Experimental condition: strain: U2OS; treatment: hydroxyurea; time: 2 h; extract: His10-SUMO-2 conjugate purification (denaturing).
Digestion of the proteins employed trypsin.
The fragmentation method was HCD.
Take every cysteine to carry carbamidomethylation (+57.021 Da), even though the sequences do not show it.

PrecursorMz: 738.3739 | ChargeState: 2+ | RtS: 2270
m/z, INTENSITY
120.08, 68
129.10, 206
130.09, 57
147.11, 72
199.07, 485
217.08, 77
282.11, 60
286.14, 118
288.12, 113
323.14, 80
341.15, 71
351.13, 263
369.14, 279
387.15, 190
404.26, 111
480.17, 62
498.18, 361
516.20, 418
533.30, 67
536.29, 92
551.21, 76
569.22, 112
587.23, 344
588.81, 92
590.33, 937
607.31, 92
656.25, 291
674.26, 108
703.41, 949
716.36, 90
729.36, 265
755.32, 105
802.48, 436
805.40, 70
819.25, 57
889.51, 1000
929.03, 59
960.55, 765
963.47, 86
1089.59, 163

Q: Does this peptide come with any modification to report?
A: Reportable modification: yes; cyclisation to pyroglutamate on the N-terminus.

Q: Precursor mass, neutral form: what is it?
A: Using (m/z − 1.00728) × 2, the mass is 1474.733 Da.

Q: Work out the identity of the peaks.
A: 147.11 [y1 +K]; 404.26 [y3 +RT]; 533.30 [y4 +E]; 590.33 [y5 +G]; 703.41 [y6 +L]; 802.48 [y7 +V]; 889.51 [y8 +S]; 960.55 [y9 +A]; 1089.59 [y10 +E]; 588.81 [y11 2+ +S]; 199.07 [b2 +(pyro)-QS]; 387.15 [b4 +TS]; 516.20 [b5 +E]; 587.23 [b6 +A]; 674.26 [b7 +S]; 129.10 [y1-H2O]; 130.09 [y1-NH3]; 536.29 [y10-H2O 2+]; 282.11 [b3-H2O]; 369.14 [b4-H2O]; 498.18 [b5-H2O]; 569.22 [b6-H2O]; 656.25 [b7-H2O]; 755.32 [b8-H2O]; 729.36 [parent-H2O 2+]; 217.08 [int(SE)]; 288.12 [int(SEA)]

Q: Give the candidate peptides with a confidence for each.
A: (pyro)-QSTSEASVLGERTK
Conf.: secure
Alternatives: none close

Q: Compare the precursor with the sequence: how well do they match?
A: The m/z calculates to 738.3705, so the error is +4.7 ppm.

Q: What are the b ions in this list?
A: b2, b4, b5, b6 and b7.

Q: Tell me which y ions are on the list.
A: y1, y3, y4, y5, y6, y7, y8, y9, y10 and y11.